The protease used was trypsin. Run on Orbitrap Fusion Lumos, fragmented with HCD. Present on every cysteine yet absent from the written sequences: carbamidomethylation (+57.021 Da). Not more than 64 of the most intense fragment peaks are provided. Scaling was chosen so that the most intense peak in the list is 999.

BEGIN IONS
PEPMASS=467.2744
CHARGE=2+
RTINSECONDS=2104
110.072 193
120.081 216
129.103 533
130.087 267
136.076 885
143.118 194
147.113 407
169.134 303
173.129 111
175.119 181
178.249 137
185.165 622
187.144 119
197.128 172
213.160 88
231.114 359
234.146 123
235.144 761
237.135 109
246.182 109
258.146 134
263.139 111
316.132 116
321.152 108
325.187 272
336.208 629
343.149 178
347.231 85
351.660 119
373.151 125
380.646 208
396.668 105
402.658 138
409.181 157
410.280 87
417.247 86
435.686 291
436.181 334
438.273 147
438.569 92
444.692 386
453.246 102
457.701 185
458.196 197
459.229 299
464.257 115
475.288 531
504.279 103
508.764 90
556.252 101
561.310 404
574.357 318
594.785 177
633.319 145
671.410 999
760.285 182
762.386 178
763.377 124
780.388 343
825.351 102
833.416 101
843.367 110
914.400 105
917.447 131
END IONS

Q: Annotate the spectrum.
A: 147.113: y1 | 234.146: y2 | 347.231: y3 | 475.288: y5 | 574.357: y6 | 671.410: y7 | 336.208: y7^2 | 263.139: b2 | 129.103: y1-18 | 130.087: y1-17 | 235.144: a2 | 325.187: PVGA internal | 438.273: PVGAL internal | 136.076: imm Y

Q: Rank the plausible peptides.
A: VYPVGALSK 99%
Probable co-eluting peptide: LVGDVHFESAAQK [z=3] - 213.160: b2 | 417.247: y4 | 504.279: y5 | 633.319: y6 | 780.388: y7 | 917.447: y8